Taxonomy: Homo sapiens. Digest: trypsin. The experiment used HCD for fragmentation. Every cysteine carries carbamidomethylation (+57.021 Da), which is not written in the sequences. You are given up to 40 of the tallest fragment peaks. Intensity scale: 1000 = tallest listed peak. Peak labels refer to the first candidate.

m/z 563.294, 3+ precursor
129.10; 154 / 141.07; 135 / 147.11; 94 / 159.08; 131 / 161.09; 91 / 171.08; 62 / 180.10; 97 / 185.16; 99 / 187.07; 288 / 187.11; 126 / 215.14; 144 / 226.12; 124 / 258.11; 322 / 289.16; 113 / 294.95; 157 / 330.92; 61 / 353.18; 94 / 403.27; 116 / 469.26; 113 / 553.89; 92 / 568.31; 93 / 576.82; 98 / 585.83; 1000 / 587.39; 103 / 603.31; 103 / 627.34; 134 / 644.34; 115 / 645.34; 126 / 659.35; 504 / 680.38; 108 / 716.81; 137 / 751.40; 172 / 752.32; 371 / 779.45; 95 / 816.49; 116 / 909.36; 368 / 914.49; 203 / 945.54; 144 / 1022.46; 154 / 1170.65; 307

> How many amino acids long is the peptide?
15 residues in total.

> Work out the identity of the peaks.
y1 147.11
y3 403.27
y5 587.39
y7 816.49
y8 945.54
y10 1170.65
y10++ 585.83
y11++ 659.35
y13++ 751.40
b2 187.07
b3 258.11
y1-H2O 129.10
y10-H2O++ 576.82
y11-CH4SO++ 627.34
b4-H2O 353.18
a2 159.08
internal-PQ 226.12

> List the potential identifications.
ADALM(+15.99)PQETQALKQK
Certainty: confident